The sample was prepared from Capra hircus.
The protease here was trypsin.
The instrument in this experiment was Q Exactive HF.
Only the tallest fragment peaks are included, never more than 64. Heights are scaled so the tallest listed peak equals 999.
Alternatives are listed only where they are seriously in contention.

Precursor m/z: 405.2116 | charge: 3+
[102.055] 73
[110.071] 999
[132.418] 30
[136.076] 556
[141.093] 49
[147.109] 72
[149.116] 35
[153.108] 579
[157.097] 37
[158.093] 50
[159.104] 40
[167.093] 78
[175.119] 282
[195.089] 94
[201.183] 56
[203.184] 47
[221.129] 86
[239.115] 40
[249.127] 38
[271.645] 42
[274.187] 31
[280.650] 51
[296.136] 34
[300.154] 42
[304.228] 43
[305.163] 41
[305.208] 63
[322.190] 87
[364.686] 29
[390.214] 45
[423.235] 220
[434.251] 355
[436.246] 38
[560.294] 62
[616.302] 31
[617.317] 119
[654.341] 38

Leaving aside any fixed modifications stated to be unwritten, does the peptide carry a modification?
Yep: an iTRAQ 8-plex tag on the N-terminus.

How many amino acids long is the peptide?
7 amino acid residues.

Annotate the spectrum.
imm H = 110.071; imm Y = 136.076; b(1) = 434.251; y(1) = 175.119; y(3) = 423.235; y(5) = 617.317; int. GH = 195.089; y(2) = 322.190; int. GH-CO = 167.093; imm E = 102.055; y(4) = 560.294; y(4)++ = 280.650; y(1)-NH3 = 158.093; y(4)-H2O++ = 271.645; y(5)-H2O++ = 300.154; y(2)-NH3 = 305.163; int. HT = 239.115; b(3) = 654.341; int. GHT = 296.136

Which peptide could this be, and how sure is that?
1. [iTRAQ8plex]-EYGHTFR (0.99)

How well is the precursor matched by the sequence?
The theoretical value, m/z 405.2138, yields a relative error of -5.3 ppm.

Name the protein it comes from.
Small ribosomal subunit protein mS39 (A0A8C2P4I1), residues 521 to 527 (shared; other genes: 1).